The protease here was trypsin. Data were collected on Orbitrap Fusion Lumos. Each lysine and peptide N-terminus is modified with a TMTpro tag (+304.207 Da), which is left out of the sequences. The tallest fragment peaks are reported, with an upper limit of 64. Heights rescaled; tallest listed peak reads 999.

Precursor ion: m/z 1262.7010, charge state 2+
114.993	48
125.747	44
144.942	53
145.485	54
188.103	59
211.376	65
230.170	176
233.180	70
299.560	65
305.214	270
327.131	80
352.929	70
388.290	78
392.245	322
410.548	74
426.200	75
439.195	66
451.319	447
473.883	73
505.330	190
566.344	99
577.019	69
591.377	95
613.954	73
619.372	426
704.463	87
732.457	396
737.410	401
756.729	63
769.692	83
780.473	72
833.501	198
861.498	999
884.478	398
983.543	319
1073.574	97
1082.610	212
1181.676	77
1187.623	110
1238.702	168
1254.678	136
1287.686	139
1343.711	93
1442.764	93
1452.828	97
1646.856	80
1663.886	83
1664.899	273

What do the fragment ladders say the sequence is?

Precursor record: m/z 1262.7010 | charge 2+ | neutral mass 2523.387 Da.

We read the y series from the C-terminus, starting from water plus a proton (19.018):
y1 451.319: +432.301 = K(+304.21)
y2 566.344: +115.025 = D
y4 737.410: +171.066 = perhaps G + N (order unknown)
y5 884.478: +147.068 = F
y6 983.543: +99.065 = V
y7 1082.610: +99.067 = V
y8 1181.676: +99.066 = V
y9 1238.702: +57.026 = G
y(n) 1663.886: +425.184 = a gap, not read here
Remainder from the last y ion to MH+: 860.51 = a gap, not read here

b ladder from the N-terminus, baseline proton = 1.007:
b1 392.245: +391.238 = S with the terminal +304.21
b2 505.330: +113.085 = L/I
b3 619.372: +114.042 = N
b4 732.457: +113.085 = L/I
b5 861.498: +129.041 = E
b7 1073.574: +212.076 = perhaps D + P (order unknown)
b8 1187.623: +114.049 = N
b(n) 1343.711: +156.088 = perhaps R, or G + V (order unknown)
b(n) 1442.764: +99.053 = V

b 1187.623 plus y 1238.702 differs from the neutral mass plus two protons by 99.08 = V

So far the sequence reads SLNLE[gap 212.076]NVGVVVF[gap 171.066]DK, with masses in place of the unread parts. Mass does not tell L from I, so L stands for either.

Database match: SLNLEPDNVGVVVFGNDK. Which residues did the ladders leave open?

The gap of 212.076 is PD, calculated 212.080.
The gap of 171.066 is GN, calculated 171.064.
The peptide's calculated mass is 2523.383 Da.

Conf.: 99%
Interpreted peaks:
451.319,y_1 +K
566.344,y_2 +D
737.410,y_4 +GN
884.478,y_5 +F
983.543,y_6 +V
1082.610,y_7 +V
1181.676,y_8 +V
1238.702,y_9 +G
1663.886,y_13
392.245,b_1 +S
505.330,b_2 +L
619.372,b_3 +N
732.457,b_4 +L
861.498,b_5 +E
1073.574,b_7 +PD
1187.623,b_8 +N
1343.711,b_10 +VG
1442.764,b_11 +V
1646.856,y_13-NH3
591.377,a_3
704.463,a_4
833.501,a_5
327.131,internal PDN
426.200,internal PDNV
305.214,intact tag